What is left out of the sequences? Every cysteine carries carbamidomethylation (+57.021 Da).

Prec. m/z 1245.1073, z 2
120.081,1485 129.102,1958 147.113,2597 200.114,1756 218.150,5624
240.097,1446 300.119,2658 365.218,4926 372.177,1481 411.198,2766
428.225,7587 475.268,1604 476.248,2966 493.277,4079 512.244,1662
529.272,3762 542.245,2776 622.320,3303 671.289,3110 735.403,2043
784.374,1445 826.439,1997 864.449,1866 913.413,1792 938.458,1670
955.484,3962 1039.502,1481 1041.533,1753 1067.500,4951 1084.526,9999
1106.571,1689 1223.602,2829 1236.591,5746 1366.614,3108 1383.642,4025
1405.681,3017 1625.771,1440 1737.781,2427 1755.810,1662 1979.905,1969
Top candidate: [Carbamyl]-RIDTPSLEEPSDLEELEQFAK
Assignment confidence: 99%
Modifications: carbamylation on the N-terminus
Calculated mass: 2488.1969 Da
Bond coverage: 14 of 20
From protein: POU domain, class 2, transcription factor 1 (POU2F1, P14859)
Species: Homo sapiens
Measured neutral mass: 2488.200 Da
Order not fixed by the main ion series: I2-D3, P5-L7, P10-D12, L13-E14
Peaks accounted for:
120.081	F immonium
129.102	y1-H2O
147.113	y1
200.114	b1
218.150	y2
300.119	int. PSD
365.218	y3
372.177	int. LEE
411.198	b3-NH3
428.225	b3
475.268	y4-H2O
476.248	y4-NH3
493.277	y4
512.244	b4-NH3
529.272	b4
542.245	int. PSDLE
622.320	y5
671.289	int. PSDLEE
735.403	y6
826.439	b7
864.449	y7
938.458	b8-NH3
955.484	b8
1067.500	b9-NH3
1084.526	b9
1106.571	y9
1236.591	p-NH3 2+
1366.614	b12-NH3
1383.642	b12
1405.681	y12
1625.771	b14
1737.781	b15-NH3
1979.905	b17-NH3

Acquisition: This one is from Homo sapiens. Experimental condition: clinical group: histologically normal; time: adult; material: CD4+ T cells; extract: basic reversed-phase peptide fractionation; method: basic reversed-phase fractionation, LTQ Orbitrap Elite; fraction: 17. Proteolysis: trypsin. The spectra were recorded with HCD fragmentation.